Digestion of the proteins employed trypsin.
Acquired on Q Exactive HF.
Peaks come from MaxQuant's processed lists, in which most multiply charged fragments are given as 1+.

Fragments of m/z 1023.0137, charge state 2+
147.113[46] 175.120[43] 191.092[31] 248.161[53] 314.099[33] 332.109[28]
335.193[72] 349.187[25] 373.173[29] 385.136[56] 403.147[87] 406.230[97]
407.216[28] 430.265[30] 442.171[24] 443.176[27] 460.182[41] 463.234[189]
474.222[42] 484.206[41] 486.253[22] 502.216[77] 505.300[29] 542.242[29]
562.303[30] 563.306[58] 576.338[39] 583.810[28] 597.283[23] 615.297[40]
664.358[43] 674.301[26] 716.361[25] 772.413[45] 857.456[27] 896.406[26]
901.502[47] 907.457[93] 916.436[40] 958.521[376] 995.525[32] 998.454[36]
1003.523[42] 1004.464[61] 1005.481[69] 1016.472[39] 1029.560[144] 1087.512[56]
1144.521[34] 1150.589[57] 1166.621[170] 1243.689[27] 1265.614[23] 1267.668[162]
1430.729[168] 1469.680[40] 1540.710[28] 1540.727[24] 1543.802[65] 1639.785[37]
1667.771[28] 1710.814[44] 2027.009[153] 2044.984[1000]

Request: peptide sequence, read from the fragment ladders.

The uncharged mass of the precursor at m/z 1023.0137 (2+) is 2044.013 Da.

From a start of water plus a proton (19.018), the y ions read from the C-terminal end:
y1 147.113: +128.095 = K
y2 248.161: +101.048 = T
y3 335.193: +87.032 = S
y4 406.230: +71.037 = A
y5 505.300: +99.070 = V
y6 576.338: +71.038 = A
y 901.502: +325.164 = a gap that this step does not resolve
y 958.521: +57.019 = G
y 1029.560: +71.039 = A
y 1166.621: +137.061 = H
y 1267.668: +101.047 = T
y 1430.729: +163.061 = Y
y 1543.802: +113.073 = L/I
Last y ion to whole peptide (MH+): 501.22 = a gap that this step does not resolve

b ions: N-terminus first, starting mass one proton (1.007):
b 332.109: +331.102 = a gap that this step does not resolve
b 403.147: +71.038 = A
b 502.216: +99.069 = V
b 615.297: +113.081 = L/I
b 1016.472: +401.175 = a gap that this step does not resolve
b 1087.512: +71.040 = A
b 1144.521: +57.009 = G
b 1469.680: +325.159 = a gap that this step does not resolve
b 1540.727: +71.047 = A
b 1639.785: +99.058 = V

From these steps alone: <331.102>AVLYTHAG<325.159>AVASTK. L stands for leucine or isoleucine, which have the same mass.

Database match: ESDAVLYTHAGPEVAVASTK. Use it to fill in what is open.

- ESD: calculated 331.102, observed 331.102
- PEV: calculated 325.164, observed 325.159
Total: 2044.011 Da calculated, 2044.013 Da from the precursor.

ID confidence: almost certain, 99%
Peak annotations:
958.52,y10+
1166.62,y12+
1430.73,y14+
1267.67,y13+
1029.56,y11+
406.23,y4+
403.15,b4+
502.22,b5+
335.19,y3+
1543.80,y15+
385.14,b4-H2O+
1087.51,b10+
248.16,y2+
901.50,y9+
147.11,y1+
772.41,y15++
474.22,a5+
484.21,b5-H2O+
1469.68,b14+
615.30,b6+
576.34,y6+
1016.47,b9+
1639.79,b16+
998.45,b9-H2O+
1144.52,b11+
314.10,b3-H2O+
373.17,internal SDAV
505.30,y5+
583.81,y12++
332.11,b3+
857.46,y17++
1540.73,b15+
597.28,b6-H2O+